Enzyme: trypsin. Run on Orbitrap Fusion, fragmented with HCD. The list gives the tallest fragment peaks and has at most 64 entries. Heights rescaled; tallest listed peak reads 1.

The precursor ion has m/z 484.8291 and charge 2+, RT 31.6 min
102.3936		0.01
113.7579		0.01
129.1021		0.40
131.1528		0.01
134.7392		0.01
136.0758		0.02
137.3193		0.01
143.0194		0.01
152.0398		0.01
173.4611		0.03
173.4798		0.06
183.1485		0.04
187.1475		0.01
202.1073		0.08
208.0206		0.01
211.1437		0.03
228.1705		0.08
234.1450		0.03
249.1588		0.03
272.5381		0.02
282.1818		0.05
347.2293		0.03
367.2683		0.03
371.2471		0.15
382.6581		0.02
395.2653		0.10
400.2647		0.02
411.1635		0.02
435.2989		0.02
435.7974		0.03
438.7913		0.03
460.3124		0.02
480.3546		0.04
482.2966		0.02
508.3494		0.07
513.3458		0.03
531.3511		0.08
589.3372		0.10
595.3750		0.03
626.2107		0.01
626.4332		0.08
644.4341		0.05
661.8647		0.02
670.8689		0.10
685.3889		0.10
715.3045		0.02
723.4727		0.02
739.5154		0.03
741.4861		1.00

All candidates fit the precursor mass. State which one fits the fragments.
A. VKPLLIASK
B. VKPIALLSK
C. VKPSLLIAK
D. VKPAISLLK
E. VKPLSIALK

Answer: B (VKPIALLSK). How many b and y ions match? 7 for A, 9 for B, 5 for C, 6 for D and 6 for E.

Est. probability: 99%
Annotation: y1-H2O 129.1021; b2-NH3 211.1437; b2 228.1705; y2 234.1450; int(PIA) 282.1818; y3 347.2293; y7++ 371.2471; int(PIAL) 395.2653; y8++ 435.2989; y4 460.3124; int(PIALL) 508.3494; y5 531.3511; y6 644.4341; y7-H2O 723.4727; y7 741.4861